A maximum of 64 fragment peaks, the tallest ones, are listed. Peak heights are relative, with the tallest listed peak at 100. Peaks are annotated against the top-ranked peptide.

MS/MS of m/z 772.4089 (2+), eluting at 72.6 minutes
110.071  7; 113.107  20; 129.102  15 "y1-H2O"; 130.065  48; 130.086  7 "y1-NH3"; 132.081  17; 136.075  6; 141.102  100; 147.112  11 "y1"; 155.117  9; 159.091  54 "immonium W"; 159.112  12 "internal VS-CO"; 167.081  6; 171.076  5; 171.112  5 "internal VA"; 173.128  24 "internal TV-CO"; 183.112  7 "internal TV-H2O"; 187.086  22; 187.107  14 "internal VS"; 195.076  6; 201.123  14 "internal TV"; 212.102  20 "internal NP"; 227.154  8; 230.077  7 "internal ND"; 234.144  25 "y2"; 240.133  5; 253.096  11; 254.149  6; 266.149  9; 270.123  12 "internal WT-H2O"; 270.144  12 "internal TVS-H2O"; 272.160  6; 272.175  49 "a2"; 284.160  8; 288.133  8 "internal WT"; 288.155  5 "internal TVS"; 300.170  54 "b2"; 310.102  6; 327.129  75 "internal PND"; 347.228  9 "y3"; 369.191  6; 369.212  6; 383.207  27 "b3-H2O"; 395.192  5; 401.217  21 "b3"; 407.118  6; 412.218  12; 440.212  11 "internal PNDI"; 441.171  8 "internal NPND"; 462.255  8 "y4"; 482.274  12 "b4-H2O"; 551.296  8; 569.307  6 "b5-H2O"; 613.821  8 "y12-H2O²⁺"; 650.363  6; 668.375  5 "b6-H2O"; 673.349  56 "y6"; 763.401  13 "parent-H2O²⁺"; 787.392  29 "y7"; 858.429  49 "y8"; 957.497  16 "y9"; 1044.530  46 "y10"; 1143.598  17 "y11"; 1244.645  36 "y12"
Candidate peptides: {"IWTVSVANPNDISK": 0.99}
Modified residues: none
Elemental formula: C69H110N18O22
Measured neutral mass: 1542.803 Da
Residues whose order the peaks leave open: I1-W2, P9-N10

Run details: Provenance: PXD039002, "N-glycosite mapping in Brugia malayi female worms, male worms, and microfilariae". Source species: Brugia malayi. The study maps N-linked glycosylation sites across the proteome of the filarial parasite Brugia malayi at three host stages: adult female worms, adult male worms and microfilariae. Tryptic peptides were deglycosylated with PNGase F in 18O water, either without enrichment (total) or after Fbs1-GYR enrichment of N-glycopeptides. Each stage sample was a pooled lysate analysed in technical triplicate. The protease here was trypsin. Which instrument and fragmentation? Q Exactive and HCD.